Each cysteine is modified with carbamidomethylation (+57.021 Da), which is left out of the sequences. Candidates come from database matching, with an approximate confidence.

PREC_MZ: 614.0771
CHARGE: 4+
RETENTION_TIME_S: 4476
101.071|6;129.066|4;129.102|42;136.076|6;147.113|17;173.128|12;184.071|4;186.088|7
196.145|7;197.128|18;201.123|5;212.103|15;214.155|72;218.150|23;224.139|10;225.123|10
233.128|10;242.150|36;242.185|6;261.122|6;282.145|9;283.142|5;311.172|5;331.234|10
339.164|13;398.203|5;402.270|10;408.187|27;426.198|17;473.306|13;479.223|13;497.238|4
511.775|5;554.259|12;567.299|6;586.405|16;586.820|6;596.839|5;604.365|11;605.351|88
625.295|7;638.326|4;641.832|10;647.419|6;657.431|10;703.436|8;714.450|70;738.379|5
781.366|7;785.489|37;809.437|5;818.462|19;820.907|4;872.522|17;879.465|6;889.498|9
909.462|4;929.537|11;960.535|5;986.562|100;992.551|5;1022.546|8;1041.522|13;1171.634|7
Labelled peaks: y1-H2O at 129.102; imm Y at 136.076; y1 at 147.113; b2 at 242.185; b9(2+) at 511.775; y5 at 604.365; b11(2+) at 641.832; y6 at 703.436; b13-H2O(2+) at 738.379; y7 at 818.462; y8 at 889.498; b8 at 909.462; y9 at 960.535; b9 at 1022.546; y11 at 1171.634
Shortlist:
1. LKAGECHLIPYPNAADVSELKK, probability 0.90
Molecular formula: C109H177N29O33S | Calculated mass: 2452.2784 Da | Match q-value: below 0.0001

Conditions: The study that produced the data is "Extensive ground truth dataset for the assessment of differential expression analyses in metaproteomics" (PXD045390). The peptides come from proteins digested with trypsin. MS2 spectra: HCD, acquired on Orbitrap Exploris 480.